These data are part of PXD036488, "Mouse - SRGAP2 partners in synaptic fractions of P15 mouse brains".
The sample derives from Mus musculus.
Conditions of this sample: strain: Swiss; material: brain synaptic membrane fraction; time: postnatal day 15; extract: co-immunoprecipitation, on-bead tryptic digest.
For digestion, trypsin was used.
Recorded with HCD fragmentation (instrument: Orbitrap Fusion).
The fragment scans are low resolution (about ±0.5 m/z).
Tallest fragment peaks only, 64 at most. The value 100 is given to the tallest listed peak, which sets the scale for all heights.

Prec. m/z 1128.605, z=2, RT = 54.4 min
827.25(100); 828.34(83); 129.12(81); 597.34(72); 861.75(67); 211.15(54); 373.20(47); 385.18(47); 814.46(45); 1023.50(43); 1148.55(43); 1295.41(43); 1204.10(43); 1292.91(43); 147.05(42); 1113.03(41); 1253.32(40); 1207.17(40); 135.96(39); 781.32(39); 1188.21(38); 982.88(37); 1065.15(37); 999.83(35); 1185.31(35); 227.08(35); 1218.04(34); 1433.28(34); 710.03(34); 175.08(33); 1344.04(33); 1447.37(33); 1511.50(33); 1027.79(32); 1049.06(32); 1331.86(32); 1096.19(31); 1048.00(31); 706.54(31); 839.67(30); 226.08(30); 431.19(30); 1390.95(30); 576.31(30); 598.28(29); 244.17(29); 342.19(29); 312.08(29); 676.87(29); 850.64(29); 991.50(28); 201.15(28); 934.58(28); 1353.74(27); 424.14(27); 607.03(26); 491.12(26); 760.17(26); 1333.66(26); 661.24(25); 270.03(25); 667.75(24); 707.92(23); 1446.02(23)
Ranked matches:
1. RLDPDAIPSPQLNELPPQQK | 90%
Modifications: none; Molecular formula: C99H162N28O32; Calculated mass: 2255.1910 Da; Share of listed intensity explained: 15%; Protein's organism: Mus musculus; Neutral mass: 2255.195 Da; Order not shown by the fragments: R1-L2, P4-I7, P8-L15, P16-Q18
Fragment ions:
129.12 a1
147.05 y1
270.03 b2
385.18 b3
597.34 y5
598.28 y5 iso1
781.32 b7
991.50 b18++